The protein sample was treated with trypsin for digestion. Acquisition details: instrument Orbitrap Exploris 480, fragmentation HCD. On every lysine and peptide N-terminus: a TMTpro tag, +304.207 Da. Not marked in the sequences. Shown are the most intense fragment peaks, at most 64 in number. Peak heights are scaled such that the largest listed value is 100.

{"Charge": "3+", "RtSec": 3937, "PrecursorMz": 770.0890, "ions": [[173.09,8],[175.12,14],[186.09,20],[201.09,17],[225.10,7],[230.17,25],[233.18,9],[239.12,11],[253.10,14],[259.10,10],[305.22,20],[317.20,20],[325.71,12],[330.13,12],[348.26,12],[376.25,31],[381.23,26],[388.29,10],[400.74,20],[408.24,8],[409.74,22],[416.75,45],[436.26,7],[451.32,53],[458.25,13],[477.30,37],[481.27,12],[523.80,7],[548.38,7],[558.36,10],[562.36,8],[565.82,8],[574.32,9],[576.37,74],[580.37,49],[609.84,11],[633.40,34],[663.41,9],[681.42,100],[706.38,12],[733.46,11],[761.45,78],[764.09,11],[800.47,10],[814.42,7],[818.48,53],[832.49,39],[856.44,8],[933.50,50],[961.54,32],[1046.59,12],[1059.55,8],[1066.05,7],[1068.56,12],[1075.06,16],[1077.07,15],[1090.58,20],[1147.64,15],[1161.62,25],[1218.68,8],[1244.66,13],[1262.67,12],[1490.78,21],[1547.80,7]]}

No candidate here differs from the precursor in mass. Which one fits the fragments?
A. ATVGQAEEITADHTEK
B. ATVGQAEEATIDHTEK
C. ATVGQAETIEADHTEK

Option B, ATVGQAEEATIDHTEK. Matched b and y ions stand at 19 for A, 25 for B and 16 for C.

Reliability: 99%
Peaks accounted for: 451.32 = y1+ | 580.37 = y2+ | 681.42 = y3+ | 818.48 = y4+ | 409.74 = y4++ | 933.50 = y5+ | 1046.59 = y6+ | 523.80 = y6++ | 1147.64 = y7+ | 574.32 = y7++ | 1218.68 = y8+ | 609.84 = y8++ | 1547.80 = y11+ | 376.25 = b1+ | 477.30 = b2+ | 576.37 = b3+ | 633.40 = b4+ | 761.45 = b5+ | 832.49 = b6+ | 961.54 = b7+ | 1090.58 = b8+ | 1161.62 = b9+ | 1262.67 = b10+ | 1490.78 = b12+ | 814.42 = b13++ | 562.36 = y2-H2O+ | 663.41 = y3-H2O+ | 800.47 = y4-H2O+ | 400.74 = y4-H2O++ | 458.25 = y5-H2O++ | 558.36 = b3-H2O+ | 1244.66 = b10-H2O+ | 348.26 = a1+ | 548.38 = a3+ | 733.46 = a5+ | 764.09 = parent-H2O+++ | 173.09 = internal-AT | 186.09 = internal-GQ | 201.09 = internal-AE | 225.10 = internal-DH-CO | 239.12 = internal-HT | 253.10 = internal-DH | 259.10 = internal-EE | 330.13 = internal-AEE | 305.22 = whole tag